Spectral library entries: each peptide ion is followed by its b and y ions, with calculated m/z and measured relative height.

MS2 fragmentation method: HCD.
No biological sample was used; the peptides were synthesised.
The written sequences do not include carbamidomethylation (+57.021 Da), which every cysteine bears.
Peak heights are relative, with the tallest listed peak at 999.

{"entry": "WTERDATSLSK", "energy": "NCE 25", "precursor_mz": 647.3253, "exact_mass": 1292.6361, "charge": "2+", "ms2": [[147.113, 559, "y(1)"], [234.145, 999, "y(2)"], [347.229, 129, "y(3)"], [434.261, 87, "y(4)"], [439.241, 66, "y(8)²⁺"], [474.215, 93, "b(8)²⁺"], [554.286, 87, "y(10)²⁺"], [574.273, 181, "b(10)²⁺"], [606.346, 153, "y(6)"], [688.305, 177, "b(5)"], [860.390, 150, "b(7)"], [947.422, 346, "b(8)"], [1006.516, 75, "y(9)"], [1060.506, 914, "b(9)"], [1147.538, 537, "b(10)"]]}

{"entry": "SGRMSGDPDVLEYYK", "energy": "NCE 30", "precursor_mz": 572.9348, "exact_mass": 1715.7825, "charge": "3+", "ms2": [[147.113, 110, "y(1)"], [301.162, 14, "b(3)"], [310.176, 134, "y(2)"], [346.145, 82, "b(7)²⁺"], [394.671, 11, "b(8)²⁺"], [432.202, 19, "b(4)"], [452.185, 94, "b(9)²⁺"], [473.239, 165, "y(3)"], [501.719, 40, "b(10)²⁺"], [513.761, 256, "y(8)²⁺"], [519.234, 14, "b(5)"], [576.256, 87, "b(6)"], [602.282, 252, "y(4)"], [691.283, 999, "b(7)"], [715.366, 467, "y(5)"], [814.435, 211, "y(6)"], [903.362, 416, "b(9)"], [929.461, 164, "y(7)"], [1002.431, 93, "b(10)"], [1026.514, 81, "y(8)"]]}

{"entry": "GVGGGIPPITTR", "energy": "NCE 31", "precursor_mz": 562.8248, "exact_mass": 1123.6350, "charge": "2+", "ms2": [[157.097, 36, "b(2)"], [175.119, 14, "y(1)"], [214.119, 13, "b(3)"], [271.140, 13, "b(4)"], [276.167, 3, "y(2)"], [328.162, 55, "b(5)"], [342.706, 184, "y(6)²⁺"], [377.214, 14, "y(3)"], [441.246, 49, "b(6)"], [490.298, 4, "y(4)"], [538.298, 2, "b(7)"], [587.351, 43, "y(5)"], [684.404, 999, "y(6)"], [748.435, 3, "b(9)"], [797.488, 23, "y(7)"], [854.509, 36, "y(8)"], [911.531, 29, "y(9)"], [968.552, 159, "y(10)"]]}

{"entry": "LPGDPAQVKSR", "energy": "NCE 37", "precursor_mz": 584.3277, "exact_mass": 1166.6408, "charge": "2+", "ms2": [[175.119, 43, "y(1)"], [211.144, 47, "b(2)"], [262.151, 47, "y(2)"], [268.166, 19, "b(3)"], [309.190, 10, "y(5)²⁺"], [344.709, 26, "y(6)²⁺"], [383.193, 112, "b(4)"], [390.246, 77, "y(3)"], [393.235, 391, "y(7)²⁺"], [450.749, 54, "y(8)²⁺"], [479.259, 42, "y(9)²⁺"], [489.314, 94, "y(4)"], [527.786, 400, "y(10)²⁺"], [617.373, 112, "y(5)"], [679.341, 3, "b(7)"], [688.410, 104, "y(6)"], [785.463, 999, "y(7)"], [900.490, 62, "y(8)"], [957.511, 243, "y(9)"], [1054.564, 65, "y(10)"]]}

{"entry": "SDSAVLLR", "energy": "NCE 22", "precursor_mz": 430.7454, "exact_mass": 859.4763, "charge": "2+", "ms2": [[175.119, 67, "y(1)"], [203.066, 515, "b(2)"], [250.681, 27, "y(4)²⁺"], [288.203, 119, "y(2)"], [290.098, 163, "b(3)"], [329.716, 74, "y(6)²⁺"], [361.135, 96, "b(4)"], [387.229, 6, "y(7)²⁺"], [401.287, 519, "y(3)"], [460.204, 64, "b(5)"], [500.355, 707, "y(4)"], [571.393, 324, "y(5)"], [573.288, 22, "b(6)"], [658.425, 999, "y(6)"], [773.452, 75, "y(7)"]]}

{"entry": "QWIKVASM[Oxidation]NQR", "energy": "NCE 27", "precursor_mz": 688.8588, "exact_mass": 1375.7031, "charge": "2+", "ms2": [[175.119, 207, "y(1)"], [315.145, 579, "b(2)"], [428.229, 409, "b(3)"], [475.248, 259, "y(8)²⁺"], [531.790, 198, "y(9)²⁺"], [556.324, 50, "b(4)"], [564.256, 52, "y(4)"], [624.830, 159, "y(10)²⁺"], [651.288, 364, "y(5)"], [655.393, 175, "b(5)"], [722.325, 999, "y(6)"], [726.430, 65, "b(6)"], [821.393, 816, "y(7)"], [949.488, 696, "y(8)"], [1062.572, 453, "y(9)"]]}

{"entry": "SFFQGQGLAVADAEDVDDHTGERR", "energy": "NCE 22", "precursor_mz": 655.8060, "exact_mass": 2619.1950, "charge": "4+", "ms2": [[235.108, 164, "b(2)"], [382.176, 55, "b(3)"], [435.712, 22, "y(7)²⁺"], [467.211, 28, "y(12)³⁺"], [493.226, 22, "y(8)²⁺"], [505.554, 22, "y(13)³⁺"], [510.235, 61, "b(4)"], [529.233, 115, "y(14)³⁺"], [562.256, 151, "y(15)³⁺"], [585.935, 101, "y(16)³⁺"], [600.274, 103, "y(10)²⁺"], [623.629, 22, "y(17)³⁺"], [664.795, 182, "y(11)²⁺"], [685.323, 34, "y(19)³⁺"], [700.313, 238, "y(12)²⁺"], [704.330, 105, "y(20)³⁺"], [747.016, 104, "y(21)³⁺"], [752.336, 116, "b(7)"], [755.391, 48, "y(6)"], [757.827, 535, "y(13)²⁺"], [793.346, 999, "y(14)²⁺"], [796.039, 242, "y(22)³⁺"], [842.880, 310, "y(15)²⁺"], [865.420, 94, "b(8)"], [870.418, 52, "y(7)"], [878.398, 331, "y(16)²⁺"], [936.457, 217, "b(9)"], [963.451, 79, "y(18)²⁺"], [1035.526, 56, "b(10)"], [1055.991, 49, "y(20)²⁺"]]}

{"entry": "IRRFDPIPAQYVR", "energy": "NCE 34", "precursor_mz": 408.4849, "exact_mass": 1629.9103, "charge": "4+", "ms2": [[175.119, 166, "y(1)"], [213.650, 13, "b(3)²⁺"], [219.129, 9, "y(3)²⁺"], [230.134, 7, "b(5)³⁺"], [270.192, 2, "b(2)"], [274.187, 116, "y(2)"], [287.185, 9, "b(4)²⁺"], [344.698, 999, "b(5)²⁺"], [367.203, 10, "y(6)²⁺"], [393.224, 283, "b(6)²⁺"], [426.294, 10, "b(3)"], [437.251, 351, "y(3)"], [449.767, 693, "b(7)²⁺"], [498.293, 85, "b(8)²⁺"], [533.811, 120, "b(9)²⁺"], [565.309, 147, "y(4)"], [573.362, 3, "b(4)"], [597.841, 25, "b(10)²⁺"], [603.319, 1, "y(10)²⁺"], [636.346, 53, "y(5)"], [688.389, 50, "b(5)"], [733.399, 25, "y(6)"], [785.442, 5, "b(6)"], [898.526, 7, "b(7)"], [1066.616, 1, "b(9)"]]}

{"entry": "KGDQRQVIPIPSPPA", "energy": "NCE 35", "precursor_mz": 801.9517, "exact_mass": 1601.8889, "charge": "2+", "ms2": [[186.124, 1, "b(2)"], [187.108, 231, "y(2)"], [284.160, 999, "y(3)"], [301.151, 10, "b(3)"], [371.193, 27, "y(4)"], [406.722, 13, "b(7)²⁺"], [463.264, 44, "b(8)²⁺"], [468.245, 74, "y(5)"], [511.791, 86, "b(9)²⁺"], [568.333, 49, "b(10)²⁺"], [581.329, 4, "y(6)"], [585.310, 15, "b(5)"], [616.859, 9, "b(11)²⁺"], [651.880, 9, "y(12)²⁺"], [660.375, 13, "b(12)²⁺"], [678.382, 14, "y(7)"], [708.902, 3, "b(13)²⁺"], [709.394, 3, "y(13)²⁺"], [713.369, 8, "b(6)"], [757.428, 2, "b(14)²⁺"], [791.466, 4, "y(8)"], [812.437, 29, "b(7)"], [925.521, 82, "b(8)"], [1022.574, 19, "b(9)"], [1135.658, 131, "b(10)"], [1232.711, 3, "b(11)"], [1302.753, 33, "y(12)"], [1319.743, 41, "b(12)"]]}

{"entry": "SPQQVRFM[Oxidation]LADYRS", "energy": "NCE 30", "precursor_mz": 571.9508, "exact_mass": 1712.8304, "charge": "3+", "ms2": [[106.050, 28, "y(1)"], [185.092, 278, "b(2)"], [313.151, 62, "b(3)"], [348.693, 49, "b(6)²⁺"], [362.685, 12, "y(6)²⁺"], [422.227, 22, "b(7)²⁺"], [425.214, 999, "y(3)"], [436.203, 17, "y(7)²⁺"], [441.209, 82, "b(4)"], [495.745, 73, "b(8)²⁺"], [509.737, 9, "y(8)²⁺"], [540.241, 124, "y(4)"], [552.287, 30, "b(9)²⁺"], [587.787, 254, "y(9)²⁺"], [611.278, 142, "y(5)"], [637.322, 442, "y(10)²⁺"], [645.319, 60, "b(11)²⁺"], [696.379, 13, "b(6)"], [701.351, 721, "y(11)²⁺"], [724.362, 132, "y(6)"], [765.380, 829, "y(12)²⁺"], [813.906, 50, "y(13)²⁺"], [843.447, 13, "b(7)"], [871.398, 15, "y(7)"], [1018.466, 28, "y(8)"]]}

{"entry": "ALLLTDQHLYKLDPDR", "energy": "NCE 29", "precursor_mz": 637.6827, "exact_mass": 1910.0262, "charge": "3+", "ms2": [[175.119, 147, "y(1)"], [185.128, 509, "b(2)"], [298.213, 285, "b(3)"], [372.206, 10, "y(6)²⁺"], [387.199, 779, "y(3)"], [411.297, 23, "b(4)"], [502.226, 62, "y(4)"], [510.280, 13, "y(8)²⁺"], [578.809, 78, "y(9)²⁺"], [615.310, 88, "y(5)"], [642.838, 151, "y(10)²⁺"], [700.352, 194, "y(11)²⁺"], [743.405, 82, "y(6)"], [750.876, 999, "y(12)²⁺"], [807.418, 876, "y(13)²⁺"], [863.960, 767, "y(14)²⁺"], [906.468, 161, "y(7)"], [920.502, 10, "y(15)²⁺"], [1019.552, 100, "y(8)"], [1156.611, 31, "y(9)"]]}